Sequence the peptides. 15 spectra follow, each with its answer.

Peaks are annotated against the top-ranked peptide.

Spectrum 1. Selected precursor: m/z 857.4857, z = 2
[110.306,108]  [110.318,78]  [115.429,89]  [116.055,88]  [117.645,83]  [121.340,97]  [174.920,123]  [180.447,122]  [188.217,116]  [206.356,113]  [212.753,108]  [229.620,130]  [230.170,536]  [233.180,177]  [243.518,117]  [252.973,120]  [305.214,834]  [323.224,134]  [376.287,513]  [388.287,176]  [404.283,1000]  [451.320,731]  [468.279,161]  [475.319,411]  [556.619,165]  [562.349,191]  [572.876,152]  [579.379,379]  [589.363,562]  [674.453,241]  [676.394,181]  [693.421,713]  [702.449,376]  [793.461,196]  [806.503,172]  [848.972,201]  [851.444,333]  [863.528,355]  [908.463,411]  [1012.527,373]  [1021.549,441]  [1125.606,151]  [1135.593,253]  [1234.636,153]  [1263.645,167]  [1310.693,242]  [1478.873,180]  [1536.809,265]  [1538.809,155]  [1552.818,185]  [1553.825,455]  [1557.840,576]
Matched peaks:
451.320 y1 +K[+304.2071]
579.379 y2 +Q
693.421 y3 +N
806.503 y4 +I
863.528 y5 +G
1012.527 y6 +C[+45.9877]
1125.606 y7 +L
1310.693 y9 +AN
404.283 b1 +[+304.2071]-V
475.319 b2 +A
589.363 b3 +N
702.449 b4 +L
851.444 b5 +C[+45.9877]
908.463 b6 +G
1021.549 b7 +I
1135.593 b8 +N
1263.645 b9 +Q
562.349 y2-NH3
676.394 y3-NH3
376.287 a1
674.453 a4
848.972 p-NH3++
305.214 cleaved tag
Putative peptide: [+304.2071]-VANLC[+45.9877]GINQK[+304.2071]
Confidence in the match: very likely, 90%

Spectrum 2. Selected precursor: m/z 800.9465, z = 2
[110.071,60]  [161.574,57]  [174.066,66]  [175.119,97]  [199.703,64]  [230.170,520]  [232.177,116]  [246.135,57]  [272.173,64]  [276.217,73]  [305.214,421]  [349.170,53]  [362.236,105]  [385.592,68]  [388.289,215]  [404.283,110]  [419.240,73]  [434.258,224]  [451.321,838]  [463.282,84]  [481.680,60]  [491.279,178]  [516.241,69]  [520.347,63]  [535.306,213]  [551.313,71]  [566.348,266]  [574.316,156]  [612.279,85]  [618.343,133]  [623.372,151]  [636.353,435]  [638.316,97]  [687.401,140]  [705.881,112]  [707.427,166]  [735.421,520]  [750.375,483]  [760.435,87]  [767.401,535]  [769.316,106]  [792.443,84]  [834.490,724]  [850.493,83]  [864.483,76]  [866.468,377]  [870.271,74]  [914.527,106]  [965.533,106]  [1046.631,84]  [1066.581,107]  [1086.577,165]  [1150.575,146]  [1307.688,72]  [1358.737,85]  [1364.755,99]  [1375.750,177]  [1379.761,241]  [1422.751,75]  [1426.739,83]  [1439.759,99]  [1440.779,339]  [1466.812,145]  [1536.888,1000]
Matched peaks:
451.321 y1 +K[+304.2071]
566.348 y2 +D
623.372 y3 +G
850.493 y5 +LN
362.236 b1 +[+304.2071]-G
491.279 b2 +E
638.316 b3 +M[+15.9949]
864.483 b5 +LL
1150.575 b8 +NGD
574.316 b3-CH4SO
687.401 b4-CH4SO
914.527 b6-CH4SO
1086.577 b8-CH4SO
463.282 a2
305.214 cleaved tag
Putative peptide: [+304.2071]-GEM[+15.9949]LLNGDK[+304.2071]
Confidence in the match: near certain, 99%
Explained intensity: 25% | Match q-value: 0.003

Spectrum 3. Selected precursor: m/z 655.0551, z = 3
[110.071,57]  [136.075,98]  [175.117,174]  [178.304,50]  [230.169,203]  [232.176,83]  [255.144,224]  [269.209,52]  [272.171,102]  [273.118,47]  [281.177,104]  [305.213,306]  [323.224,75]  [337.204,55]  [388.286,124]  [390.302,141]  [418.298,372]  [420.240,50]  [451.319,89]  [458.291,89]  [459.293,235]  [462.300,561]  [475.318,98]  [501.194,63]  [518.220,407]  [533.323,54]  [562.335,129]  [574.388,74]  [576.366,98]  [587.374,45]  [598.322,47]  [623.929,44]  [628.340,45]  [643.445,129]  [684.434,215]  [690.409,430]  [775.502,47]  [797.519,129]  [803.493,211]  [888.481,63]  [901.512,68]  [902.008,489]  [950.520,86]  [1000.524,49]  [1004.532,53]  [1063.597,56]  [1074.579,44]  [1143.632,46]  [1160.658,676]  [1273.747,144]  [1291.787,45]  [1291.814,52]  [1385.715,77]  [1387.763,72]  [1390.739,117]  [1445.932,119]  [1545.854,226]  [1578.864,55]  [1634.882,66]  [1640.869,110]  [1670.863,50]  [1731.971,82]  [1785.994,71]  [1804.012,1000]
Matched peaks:
175.117 y1 +R
272.171 y2 +P
518.220 y4 +PC[+45.9877]
950.520 y5 +K[+304.2071]
1063.597 y6 +L
1160.658 y7 +P
1273.747 y8 +L
1545.854 y11 +GTN
418.298 b1 +[+304.2071]-I
475.318 b2 +G
576.366 b3 +T
690.409 b4 +N
803.493 b5 +L
1445.932 b8 +PLK[+304.2071]
255.144 y2-NH3
501.194 y4-NH3
1143.632 y7-NH3
390.302 a1
775.502 a5
273.118 internal GTN
643.445 internal PLK[+304.2071]
305.213 cleaved tag
Putative peptide: [+304.2071]-IGTNLPLK[+304.2071]PC[+45.9877]PR
Confidence in the match: very likely, 90%

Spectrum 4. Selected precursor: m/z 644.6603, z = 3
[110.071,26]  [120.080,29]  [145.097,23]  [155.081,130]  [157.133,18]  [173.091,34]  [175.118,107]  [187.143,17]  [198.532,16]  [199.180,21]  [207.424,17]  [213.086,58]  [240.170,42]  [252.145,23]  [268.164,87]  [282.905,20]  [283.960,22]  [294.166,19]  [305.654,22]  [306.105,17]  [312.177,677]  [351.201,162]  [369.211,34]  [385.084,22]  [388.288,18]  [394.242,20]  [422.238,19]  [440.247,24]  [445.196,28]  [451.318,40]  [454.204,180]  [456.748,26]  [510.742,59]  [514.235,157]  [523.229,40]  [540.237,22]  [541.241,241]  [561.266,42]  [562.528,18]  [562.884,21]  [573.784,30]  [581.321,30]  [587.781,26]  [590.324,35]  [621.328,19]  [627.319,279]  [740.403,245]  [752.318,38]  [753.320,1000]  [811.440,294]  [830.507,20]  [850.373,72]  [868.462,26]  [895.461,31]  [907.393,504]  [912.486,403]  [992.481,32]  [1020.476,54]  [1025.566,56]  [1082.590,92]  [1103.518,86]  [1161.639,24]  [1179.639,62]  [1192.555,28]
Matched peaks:
175.118 y1 +R
312.177 y2 +H
514.235 y4 +SD
627.319 y5 +L
740.403 y6 +L
811.440 y7 +A
912.486 y8 +T
456.748 y8++
1025.566 y9 +L
1082.590 y10 +G
1179.639 y11 +P
590.324 y11++
541.241 b2 +[+304.2071]-C[+45.9877]S
753.320 b4 +PD
850.373 b5 +P
907.393 b6 +G
1020.476 b7 +L
1192.555 b9 +TA
294.166 y2-H2O
895.461 y8-NH3
1161.639 y11-H2O
581.321 y11-H2O++
523.229 b2-H2O
1103.518 b8-H2O
992.481 a7
145.097 internal TA-CO
155.081 internal PG
173.091 internal TA
213.086 internal PD
268.164 internal PGL
369.211 internal PGLT
440.247 internal PGLTA
110.071 immonium H
Putative peptide: [+304.2071]-C[+45.9877]SPDPGLTALLSDHR
Confidence in the match: very likely, 90%

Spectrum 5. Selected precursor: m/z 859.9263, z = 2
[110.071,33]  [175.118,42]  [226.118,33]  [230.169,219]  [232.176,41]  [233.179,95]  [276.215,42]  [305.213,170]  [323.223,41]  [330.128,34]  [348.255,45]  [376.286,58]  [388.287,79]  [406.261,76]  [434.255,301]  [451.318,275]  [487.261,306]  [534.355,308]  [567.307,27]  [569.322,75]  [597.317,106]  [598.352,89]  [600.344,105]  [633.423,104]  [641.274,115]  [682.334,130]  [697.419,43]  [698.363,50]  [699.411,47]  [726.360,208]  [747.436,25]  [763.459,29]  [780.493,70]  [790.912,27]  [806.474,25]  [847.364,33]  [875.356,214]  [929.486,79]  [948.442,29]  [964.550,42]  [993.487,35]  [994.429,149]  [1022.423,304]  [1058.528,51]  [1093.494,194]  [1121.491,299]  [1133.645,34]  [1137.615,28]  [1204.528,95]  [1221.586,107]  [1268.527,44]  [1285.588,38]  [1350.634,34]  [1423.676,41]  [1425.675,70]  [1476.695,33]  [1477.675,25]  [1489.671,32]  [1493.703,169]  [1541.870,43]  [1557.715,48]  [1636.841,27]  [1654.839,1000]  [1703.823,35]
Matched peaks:
451.318 y1 +K[+304.2071]
598.352 y2 +M[+15.9949]
697.419 y3 +V
993.487 y5 +C[+45.9877]F
1285.588 y7 +YE
434.255 b1 +[+304.2071]-E
597.317 b2 +Y
726.360 b3 +E
875.356 b4 +C[+45.9877]
1022.423 b5 +F
1121.491 b6 +V
1268.527 b7 +M[+15.9949]
534.355 y2-CH4SO
633.423 y3-CH4SO
780.493 y4-CH4SO
929.486 y5-CH4SO
1058.528 y6-CH4SO
1221.586 y7-CH4SO
1204.528 b7-CH4SO
406.261 a1
569.322 a2
698.363 a3
847.364 a4
994.429 a5
1093.494 a6
305.213 cleaved tag
Putative peptide: [+304.2071]-EYEC[+45.9877]FVM[+15.9949]K[+304.2071]
Confidence in the match: very likely, 90%

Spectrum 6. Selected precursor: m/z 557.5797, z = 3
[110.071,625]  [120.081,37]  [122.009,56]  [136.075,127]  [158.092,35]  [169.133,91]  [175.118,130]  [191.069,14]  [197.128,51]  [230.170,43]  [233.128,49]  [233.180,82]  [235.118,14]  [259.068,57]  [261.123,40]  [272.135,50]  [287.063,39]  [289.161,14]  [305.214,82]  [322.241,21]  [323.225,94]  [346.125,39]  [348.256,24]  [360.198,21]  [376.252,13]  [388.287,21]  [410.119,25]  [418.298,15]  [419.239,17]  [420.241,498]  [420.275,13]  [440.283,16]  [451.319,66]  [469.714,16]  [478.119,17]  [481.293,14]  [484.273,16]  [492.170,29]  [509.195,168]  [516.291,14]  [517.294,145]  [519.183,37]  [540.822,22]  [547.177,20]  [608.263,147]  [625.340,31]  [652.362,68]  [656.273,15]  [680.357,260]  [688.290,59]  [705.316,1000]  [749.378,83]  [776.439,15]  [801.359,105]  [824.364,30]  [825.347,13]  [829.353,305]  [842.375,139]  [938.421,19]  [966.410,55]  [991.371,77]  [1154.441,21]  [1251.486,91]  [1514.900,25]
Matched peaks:
175.118 y1 +R
289.161 y2 +N
360.198 y3 +A
509.195 y4 +C[+45.9877]
608.263 y5 +V
705.316 y6 +P
842.375 y7 +H
991.371 y8 +C[+45.9877]
1154.441 y9 +Y
1251.486 y10 +P
420.241 b1 +[+304.2071]-D
517.294 b2 +P
680.357 b3 +Y
829.353 b4 +C[+45.9877]
966.410 b5 +H
656.273 b8++ +PVC[+45.9877]
158.092 y1-NH3
272.135 y2-NH3
492.170 y4-NH3
688.290 y6-NH3
825.347 y7-NH3
652.362 a3
801.359 a4
938.421 a5
169.133 internal PV-CO
197.128 internal PV
233.128 internal PY-CO
235.118 internal HP
259.068 internal C[+45.9877]H-CO
261.123 internal PY
287.063 internal C[+45.9877]H
346.125 internal PVC[+45.9877]
410.119 internal PYC[+45.9877]
547.177 internal PYC[+45.9877]H
110.071 immonium H
136.075 immonium Y
305.214 cleaved tag
Putative peptide: [+304.2071]-DPYC[+45.9877]HPVC[+45.9877]ANR
Confidence in the match: very likely, 90%

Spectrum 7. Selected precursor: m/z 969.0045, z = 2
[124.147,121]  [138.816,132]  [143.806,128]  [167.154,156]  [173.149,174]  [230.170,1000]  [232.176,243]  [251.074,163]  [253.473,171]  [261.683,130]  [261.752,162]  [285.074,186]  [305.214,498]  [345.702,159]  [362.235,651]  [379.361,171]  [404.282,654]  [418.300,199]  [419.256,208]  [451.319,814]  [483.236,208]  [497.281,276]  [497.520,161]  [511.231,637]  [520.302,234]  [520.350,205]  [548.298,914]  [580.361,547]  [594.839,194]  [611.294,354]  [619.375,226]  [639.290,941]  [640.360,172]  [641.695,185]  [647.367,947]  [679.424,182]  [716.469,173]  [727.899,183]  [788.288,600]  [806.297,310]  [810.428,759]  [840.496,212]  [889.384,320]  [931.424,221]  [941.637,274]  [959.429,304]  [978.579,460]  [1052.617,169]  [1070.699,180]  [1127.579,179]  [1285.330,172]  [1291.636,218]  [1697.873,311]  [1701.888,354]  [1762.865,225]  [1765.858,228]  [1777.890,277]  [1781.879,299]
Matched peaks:
451.319 y1 +K[+304.2071]
580.361 y2 +E
679.424 y3 +V
978.579 y6 +PTT
1127.579 y7 +C[+45.9877]
419.256 b1 +[+304.2071]-N
548.298 b2 +E
647.367 b3 +V
810.428 b4 +Y
959.429 b5 +C[+45.9877]
520.302 a2
619.375 a3
305.214 cleaved tag
Putative peptide: [+304.2071]-NEVYC[+45.9877]PTTVEK[+304.2071]
Confidence in the match: very likely, 90%

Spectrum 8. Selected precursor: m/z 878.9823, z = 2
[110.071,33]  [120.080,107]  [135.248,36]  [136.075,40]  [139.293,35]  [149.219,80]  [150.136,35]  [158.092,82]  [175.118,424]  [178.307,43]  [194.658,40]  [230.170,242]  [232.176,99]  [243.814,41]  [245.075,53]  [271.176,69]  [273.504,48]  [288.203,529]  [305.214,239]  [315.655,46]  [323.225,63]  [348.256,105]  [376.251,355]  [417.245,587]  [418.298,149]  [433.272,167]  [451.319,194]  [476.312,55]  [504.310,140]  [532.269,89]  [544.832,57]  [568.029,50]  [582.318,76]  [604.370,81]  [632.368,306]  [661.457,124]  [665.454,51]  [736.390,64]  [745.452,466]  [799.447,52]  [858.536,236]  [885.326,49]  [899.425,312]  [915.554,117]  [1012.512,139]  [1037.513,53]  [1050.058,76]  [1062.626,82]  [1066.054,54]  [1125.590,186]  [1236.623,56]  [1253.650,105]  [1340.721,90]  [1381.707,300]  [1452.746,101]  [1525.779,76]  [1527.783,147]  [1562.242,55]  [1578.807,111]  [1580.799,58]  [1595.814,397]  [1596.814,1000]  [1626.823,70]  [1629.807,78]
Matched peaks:
175.118 y1 +R
288.203 y2 +I
417.245 y3 +E
532.269 y4 +D
899.425 y7 +GFY
1012.512 y8 +I
1125.590 y9 +L
1253.650 y10 +Q
1381.707 y12 +GA
376.251 b1 +[+304.2071]-A
433.272 b2 +G
504.310 b3 +A
632.368 b4 +Q
745.452 b5 +L
858.536 b6 +I
915.554 b7 +G
1062.626 b8 +F
1340.721 b10 +YD
158.092 y1-NH3
271.176 y2-NH3
1236.623 y10-NH3
348.256 a1
476.312 a3
604.370 a4
245.075 internal DE
120.080 immonium F
136.075 immonium Y
305.214 cleaved tag
Putative peptide: [+304.2071]-AGAQLIGFYDEIR
Confidence in the match: near certain, 99%
Explained intensity: 58% | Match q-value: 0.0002

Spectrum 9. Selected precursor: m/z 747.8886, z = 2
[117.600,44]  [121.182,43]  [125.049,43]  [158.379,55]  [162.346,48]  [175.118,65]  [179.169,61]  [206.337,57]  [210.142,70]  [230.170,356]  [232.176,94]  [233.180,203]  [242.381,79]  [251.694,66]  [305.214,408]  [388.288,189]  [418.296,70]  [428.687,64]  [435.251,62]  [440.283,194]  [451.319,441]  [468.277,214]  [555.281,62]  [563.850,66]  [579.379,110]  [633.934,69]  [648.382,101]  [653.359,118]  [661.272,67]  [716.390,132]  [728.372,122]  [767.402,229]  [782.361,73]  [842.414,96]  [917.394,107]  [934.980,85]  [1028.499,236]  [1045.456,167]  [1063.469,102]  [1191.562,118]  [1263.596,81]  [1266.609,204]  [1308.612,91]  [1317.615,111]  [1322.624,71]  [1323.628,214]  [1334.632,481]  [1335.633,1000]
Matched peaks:
451.319 y1 +K[+304.2071]
579.379 y2 +Q
728.372 y3 +C[+45.9877]
842.414 y4 +N
468.277 b1 +[+304.2071]-Y
653.359 b3 +GQ
767.402 b4 +N
440.283 a1
305.214 cleaved tag
Putative peptide: [+304.2071]-YGQNC[+45.9877]QK[+304.2071]
Confidence in the match: very likely, 90%

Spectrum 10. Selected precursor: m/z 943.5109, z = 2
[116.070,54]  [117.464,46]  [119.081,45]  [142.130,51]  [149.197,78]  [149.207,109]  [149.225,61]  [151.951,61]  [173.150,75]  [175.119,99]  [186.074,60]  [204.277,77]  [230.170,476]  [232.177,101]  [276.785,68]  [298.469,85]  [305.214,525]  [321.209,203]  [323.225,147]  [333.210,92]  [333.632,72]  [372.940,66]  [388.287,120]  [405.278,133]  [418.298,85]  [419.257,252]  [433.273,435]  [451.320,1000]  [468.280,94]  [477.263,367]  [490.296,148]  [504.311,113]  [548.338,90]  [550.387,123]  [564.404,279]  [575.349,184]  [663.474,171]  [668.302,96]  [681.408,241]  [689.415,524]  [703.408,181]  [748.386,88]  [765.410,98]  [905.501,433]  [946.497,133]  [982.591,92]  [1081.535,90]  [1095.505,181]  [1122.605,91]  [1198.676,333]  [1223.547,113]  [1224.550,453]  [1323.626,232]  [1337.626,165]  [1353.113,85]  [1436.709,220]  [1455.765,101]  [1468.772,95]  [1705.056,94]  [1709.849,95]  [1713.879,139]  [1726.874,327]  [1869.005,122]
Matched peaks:
451.320 y1 +K[+304.2071]
564.404 y2 +L
663.474 y3 +V
433.273 b1 +[+304.2071]-Q
504.311 b2 +A
575.349 b3 +A
703.408 b4 +Q
946.497 b6 +NE
1223.547 b8 +C[+45.9877]Q
1436.709 y10-NH3
405.278 a1
305.214 cleaved tag
Putative peptide: [+304.2071]-QAAQNEC[+45.9877]QVLK[+304.2071]
Confidence in the match: very likely, 90%

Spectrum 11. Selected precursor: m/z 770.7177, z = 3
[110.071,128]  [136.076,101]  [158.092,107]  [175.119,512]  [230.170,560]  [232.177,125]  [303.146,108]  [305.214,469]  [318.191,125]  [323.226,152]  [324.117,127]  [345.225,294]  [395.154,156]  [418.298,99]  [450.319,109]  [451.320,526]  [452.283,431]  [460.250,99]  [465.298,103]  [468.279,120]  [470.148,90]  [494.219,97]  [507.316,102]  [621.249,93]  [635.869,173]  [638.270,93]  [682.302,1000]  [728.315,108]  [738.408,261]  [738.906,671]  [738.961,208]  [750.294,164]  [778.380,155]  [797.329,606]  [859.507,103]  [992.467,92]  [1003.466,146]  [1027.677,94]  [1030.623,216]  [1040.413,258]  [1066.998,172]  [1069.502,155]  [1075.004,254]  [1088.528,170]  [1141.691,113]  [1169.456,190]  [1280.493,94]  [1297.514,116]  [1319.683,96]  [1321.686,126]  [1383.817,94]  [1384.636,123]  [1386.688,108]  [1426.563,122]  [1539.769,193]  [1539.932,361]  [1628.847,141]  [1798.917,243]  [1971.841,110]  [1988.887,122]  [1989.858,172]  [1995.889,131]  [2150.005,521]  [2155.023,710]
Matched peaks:
175.119 y1 +R
324.117 y2 +C[+45.9877]
395.154 y3 +A
494.219 y4 +V
682.302 y6 +ST
797.329 y7 +D
1040.413 y9 +QD
1169.456 y10 +E
1297.514 y11 +Q
1426.563 y12 +E
452.283 b1 +[+304.2071]-F
507.316 b3++ +K[+304.2071]E
1141.691 b4 +Q
635.869 b5++ +E
1628.847 b8 +QDD
158.092 y1-NH3
1280.493 y11-NH3
1798.917 b10-H2O
305.214 cleaved tag
Putative peptide: [+304.2071]-FK[+304.2071]EQEQDDSTVAC[+45.9877]R
Confidence in the match: very likely, 90%

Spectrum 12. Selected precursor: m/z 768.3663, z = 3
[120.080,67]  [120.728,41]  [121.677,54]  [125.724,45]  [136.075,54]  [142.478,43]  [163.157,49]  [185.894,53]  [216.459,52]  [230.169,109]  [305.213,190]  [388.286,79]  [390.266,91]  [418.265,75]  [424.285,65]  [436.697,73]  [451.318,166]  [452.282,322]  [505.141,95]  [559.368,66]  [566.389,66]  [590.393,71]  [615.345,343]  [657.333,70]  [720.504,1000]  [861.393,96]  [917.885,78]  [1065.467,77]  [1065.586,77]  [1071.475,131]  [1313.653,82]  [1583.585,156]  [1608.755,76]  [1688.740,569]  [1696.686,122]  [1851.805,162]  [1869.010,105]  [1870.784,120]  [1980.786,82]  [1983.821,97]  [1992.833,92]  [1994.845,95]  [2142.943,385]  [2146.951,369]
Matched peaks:
451.318 y1 +K[+304.2071]
720.504 y3 +IR
418.265 y4++ +D
1313.653 y8
657.333 y8++
1688.740 y11 +PC[+45.9877]E
1851.805 y12 +Y
452.282 b1 +[+304.2071]-F
615.345 b2 +Y
861.393 b4 +PC[+45.9877]
1583.585 b10
590.393 y2-NH3
917.885 b12-H2O++
424.285 a1
505.141 internal PC[+45.9877]EE
120.080 immonium F
136.075 immonium Y
305.213 cleaved tag
Putative peptide: [+304.2071]-FYPC[+45.9877]EEC[+45.9877]AEDIRK[+304.2071]
Confidence in the match: very likely, 90%

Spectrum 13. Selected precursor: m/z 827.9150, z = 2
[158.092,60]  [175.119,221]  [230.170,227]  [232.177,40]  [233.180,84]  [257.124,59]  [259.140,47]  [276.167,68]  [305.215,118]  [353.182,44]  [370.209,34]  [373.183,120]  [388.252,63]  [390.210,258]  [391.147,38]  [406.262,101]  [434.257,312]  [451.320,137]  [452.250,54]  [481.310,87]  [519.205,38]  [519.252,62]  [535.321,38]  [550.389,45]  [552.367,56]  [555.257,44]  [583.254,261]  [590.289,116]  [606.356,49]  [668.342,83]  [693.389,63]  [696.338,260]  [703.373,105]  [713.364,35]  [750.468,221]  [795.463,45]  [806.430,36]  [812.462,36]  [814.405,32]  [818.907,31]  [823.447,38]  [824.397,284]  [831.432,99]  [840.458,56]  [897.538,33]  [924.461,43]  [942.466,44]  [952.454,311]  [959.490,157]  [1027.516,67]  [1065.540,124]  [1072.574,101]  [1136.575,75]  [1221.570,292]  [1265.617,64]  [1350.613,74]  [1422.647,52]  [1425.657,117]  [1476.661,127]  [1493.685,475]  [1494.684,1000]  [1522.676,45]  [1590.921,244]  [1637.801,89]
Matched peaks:
175.119 y1 +R
276.167 y2 +T
390.210 y3 +N
519.252 y4 +E
590.289 y5 +A
703.373 y6 +L
831.432 y7 +Q
959.490 y8 +Q
1072.574 y9 +I
1221.570 y10 +C[+45.9877]
434.257 b1 +[+304.2071]-E
583.254 b2 +C[+45.9877]
696.338 b3 +I
824.397 b4 +Q
952.454 b5 +Q
1065.540 b6 +L
1136.575 b7 +A
1265.617 b8 +E
158.092 y1-NH3
259.140 y2-NH3
373.183 y3-NH3
814.405 y7-NH3
942.466 y8-NH3
406.262 a1
555.257 a2
668.342 a3
924.461 a5
818.907 p-H2O++
257.124 internal QQ
370.209 internal IQQ
391.147 internal C[+45.9877]IQ
519.205 internal C[+45.9877]IQQ
305.215 cleaved tag
Putative peptide: [+304.2071]-EC[+45.9877]IQQLAENTR
Confidence in the match: very likely, 90%

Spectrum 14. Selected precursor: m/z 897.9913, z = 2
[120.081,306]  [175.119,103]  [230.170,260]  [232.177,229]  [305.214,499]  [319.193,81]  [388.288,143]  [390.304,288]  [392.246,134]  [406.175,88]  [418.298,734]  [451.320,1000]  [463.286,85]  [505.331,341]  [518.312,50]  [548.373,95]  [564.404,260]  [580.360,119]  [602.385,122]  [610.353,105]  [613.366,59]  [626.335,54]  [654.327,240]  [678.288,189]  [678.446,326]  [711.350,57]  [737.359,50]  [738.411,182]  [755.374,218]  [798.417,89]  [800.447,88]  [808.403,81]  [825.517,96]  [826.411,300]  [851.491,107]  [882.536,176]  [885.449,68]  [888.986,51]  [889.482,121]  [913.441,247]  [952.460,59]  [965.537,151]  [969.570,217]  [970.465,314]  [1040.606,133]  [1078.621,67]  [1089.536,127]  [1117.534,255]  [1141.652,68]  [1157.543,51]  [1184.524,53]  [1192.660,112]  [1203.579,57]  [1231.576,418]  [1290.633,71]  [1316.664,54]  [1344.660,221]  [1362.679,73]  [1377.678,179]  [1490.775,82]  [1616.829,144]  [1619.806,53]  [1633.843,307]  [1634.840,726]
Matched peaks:
451.320 y1 +K[+304.2071]
564.404 y2 +I
678.446 y3 +N
825.517 y4 +F
882.536 y5 +G
969.570 y6 +S
1040.606 y7 +A
1141.652 y8 +T
1377.678 y10 +SC[+45.9877]
418.298 b1 +[+304.2071]-L
505.331 b2 +S
654.327 b3 +C[+45.9877]
755.374 b4 +T
826.411 b5 +A
913.441 b6 +S
970.465 b7 +G
1117.534 b8 +F
1231.576 b9 +N
1344.660 b10 +I
737.359 b4-H2O
808.403 b5-H2O
952.460 b7-H2O
390.304 a1
626.335 a3
798.417 a5
885.449 a6
1089.536 a8
1203.579 a9
1316.664 a10
888.986 p-H2O++
889.482 p-NH3++
120.081 immonium F
305.214 cleaved tag
Putative peptide: [+304.2071]-LSC[+45.9877]TASGFNIK[+304.2071]
Confidence in the match: very likely, 90%

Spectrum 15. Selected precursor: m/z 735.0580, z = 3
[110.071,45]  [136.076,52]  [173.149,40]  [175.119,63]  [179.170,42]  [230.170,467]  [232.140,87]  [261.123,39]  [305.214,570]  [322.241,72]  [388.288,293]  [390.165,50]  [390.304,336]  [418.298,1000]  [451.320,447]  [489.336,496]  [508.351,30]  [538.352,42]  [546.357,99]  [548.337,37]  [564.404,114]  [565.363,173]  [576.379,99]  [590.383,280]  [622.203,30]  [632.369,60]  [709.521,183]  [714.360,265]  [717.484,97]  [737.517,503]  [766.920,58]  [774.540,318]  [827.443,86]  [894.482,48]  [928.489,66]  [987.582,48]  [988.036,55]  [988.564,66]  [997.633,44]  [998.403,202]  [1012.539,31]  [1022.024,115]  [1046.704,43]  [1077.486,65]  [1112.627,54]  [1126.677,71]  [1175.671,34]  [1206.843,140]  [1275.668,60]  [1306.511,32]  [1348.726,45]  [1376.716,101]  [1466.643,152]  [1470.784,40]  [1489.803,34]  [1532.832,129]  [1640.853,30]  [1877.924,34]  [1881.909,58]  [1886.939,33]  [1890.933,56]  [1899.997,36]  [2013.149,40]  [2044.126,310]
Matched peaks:
451.320 y1 +K[+304.2071]
565.363 y2 +N
714.360 y3 +C[+45.9877]
827.443 y4 +L
928.489 y5 +T
1077.486 y6 +C[+45.9877]
1466.643 y9 +PYE
737.517 b1 +[+304.2071]-K[+304.2071]
997.633 b3 +PY
1126.677 b4 +E
1275.668 b5 +C[+45.9877]
1376.716 b6 +T
1489.803 b7 +L
548.337 y2-NH3
709.521 a1
1348.726 a6
390.165 internal PYE
136.076 immonium Y
305.214 cleaved tag
Putative peptide: [+304.2071]-K[+304.2071]PYEC[+45.9877]TLC[+45.9877]NK[+304.2071]
Confidence in the match: very likely, 90%

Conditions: organism=Mus musculus. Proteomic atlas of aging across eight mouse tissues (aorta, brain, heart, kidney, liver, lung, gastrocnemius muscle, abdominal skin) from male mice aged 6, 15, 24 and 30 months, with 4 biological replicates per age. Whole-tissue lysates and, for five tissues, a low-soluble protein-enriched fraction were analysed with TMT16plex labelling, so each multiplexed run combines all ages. Proteins were cut into peptides with trypsin. Measured on Orbitrap Fusion Lumos.